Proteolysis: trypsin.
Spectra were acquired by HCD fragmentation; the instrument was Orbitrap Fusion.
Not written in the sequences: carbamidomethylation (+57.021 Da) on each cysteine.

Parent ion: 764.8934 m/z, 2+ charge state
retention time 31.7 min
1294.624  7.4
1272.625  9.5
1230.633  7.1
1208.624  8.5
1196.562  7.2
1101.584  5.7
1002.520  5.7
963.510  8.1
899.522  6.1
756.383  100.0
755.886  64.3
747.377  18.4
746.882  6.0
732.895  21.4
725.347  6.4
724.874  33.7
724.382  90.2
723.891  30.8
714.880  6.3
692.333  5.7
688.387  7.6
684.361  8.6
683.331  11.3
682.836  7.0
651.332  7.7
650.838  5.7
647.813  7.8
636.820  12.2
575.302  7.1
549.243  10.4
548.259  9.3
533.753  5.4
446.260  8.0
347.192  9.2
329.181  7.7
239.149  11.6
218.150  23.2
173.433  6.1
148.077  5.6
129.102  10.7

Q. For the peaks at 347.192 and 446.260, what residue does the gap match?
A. The difference is 99.068, which corresponds to valine (V), residue mass 99.068.

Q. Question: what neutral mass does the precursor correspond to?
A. Subtract 1.00728 from the m/z and multiply the result by 2: 1527.772 Da.

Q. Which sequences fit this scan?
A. QKGHDM(+15.99)KIEVEAK (prob. 99%)

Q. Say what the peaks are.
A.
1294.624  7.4 unknown
1272.625  9.5 y11
1230.633  7.1 unknown
1208.624  8.5 y11-CH4SO
1196.562  7.2 unknown
1101.584  5.7 unknown
1002.520  5.7 unknown
963.510  8.1 y8
899.522  6.1 y8-CH4SO
756.383  100.0 precursor-NH3^2
755.886  64.3 precursor-H2O^2
747.377  18.4 unknown
746.882  6.0 unknown
732.895  21.4 precursor-CH4SO^2
725.347  6.4 unknown
724.874  33.7 unknown
724.382  90.2 unknown
723.891  30.8 unknown
714.880  6.3 unknown
692.333  5.7 unknown
688.387  7.6 y6
684.361  8.6 unknown
683.331  11.3 b12-NH3^2
682.836  7.0 b12-H2O^2
651.332  7.7 unknown
650.838  5.7 unknown
647.813  7.8 b11-NH3^2
636.820  12.2 y11^2
575.302  7.1 y5
549.243  10.4 b5-NH3
548.259  9.3 b5-H2O
533.753  5.4 b9-NH3^2
446.260  8.0 y4
347.192  9.2 y3
329.181  7.7 y3-H2O
239.149  11.6 b2-H2O
218.150  23.2 y2
173.433  6.1 unknown
148.077  5.6 unknown
129.102  10.7 y1-H2O

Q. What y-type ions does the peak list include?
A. y2, y3, y4, y5, y6, y8 and y11.

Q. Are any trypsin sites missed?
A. Cleavage was missed after K2 and K7, for a total of 2.

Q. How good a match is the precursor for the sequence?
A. The theoretical m/z is 764.8930, which gives an error of +0.5 ppm.